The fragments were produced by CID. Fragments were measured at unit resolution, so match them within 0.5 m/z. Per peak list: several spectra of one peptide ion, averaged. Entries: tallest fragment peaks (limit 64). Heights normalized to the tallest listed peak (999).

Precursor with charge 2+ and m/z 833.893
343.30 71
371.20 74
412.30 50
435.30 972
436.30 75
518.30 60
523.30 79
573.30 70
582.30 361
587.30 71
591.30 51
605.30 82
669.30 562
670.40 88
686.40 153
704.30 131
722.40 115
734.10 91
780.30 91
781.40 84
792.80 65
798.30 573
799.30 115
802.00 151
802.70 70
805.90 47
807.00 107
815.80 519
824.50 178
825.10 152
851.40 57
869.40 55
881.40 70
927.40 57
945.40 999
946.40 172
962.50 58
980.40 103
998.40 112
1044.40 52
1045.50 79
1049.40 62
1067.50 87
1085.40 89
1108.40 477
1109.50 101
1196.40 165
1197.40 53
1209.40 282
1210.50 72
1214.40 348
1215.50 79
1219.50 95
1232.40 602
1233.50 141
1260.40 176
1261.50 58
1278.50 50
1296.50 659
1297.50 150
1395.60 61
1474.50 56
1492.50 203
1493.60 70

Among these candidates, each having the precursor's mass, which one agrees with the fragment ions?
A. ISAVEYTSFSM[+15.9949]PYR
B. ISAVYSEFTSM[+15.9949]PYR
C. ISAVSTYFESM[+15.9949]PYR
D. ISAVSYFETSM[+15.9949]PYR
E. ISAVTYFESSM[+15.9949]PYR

Final answer: C, ISAVSTYFESM[+15.9949]PYR. Ion types: b and y; matched: 12 for A, 12 for B, 18 for C, 14 for D and 11 for E.

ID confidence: almost certain
Assigned peaks: 343.30 (a4) | 371.20 (b4) | 435.30 (y3) | 436.30 (y3 isotope) | 582.30 (y4) | 605.30 (y9 2+) | 669.30 (y5) | 670.40 (y5 isotope) | 704.30 (b7-H2O) | 722.40 (b7) | 734.10 (y12 2+) | 780.30 (y6-H2O) | 798.30 (y6) | 799.30 (y6 isotope) | 825.10 (prec-H2O 2+) | 851.40 (b8-H2O) | 869.40 (b8) | 927.40 (y7-H2O) | 945.40 (y7) | 946.40 (y7 isotope) | 980.40 (b9-H2O) | 998.40 (b9) | 1067.50 (b10-H2O) | 1085.40 (b10) | 1108.40 (y8) | 1109.50 (y8 isotope) | 1209.40 (y9) | 1210.50 (y9 isotope) | 1214.40 (b11-H2O) | 1215.50 (b11-H2O isotope) | 1232.40 (b11) | 1233.50 (b11 isotope) | 1278.50 (y10-H2O) | 1296.50 (y10) | 1297.50 (y10 isotope) | 1395.60 (y11) | 1474.50 (b13-H2O) | 1492.50 (b13) | 1493.60 (b13 isotope)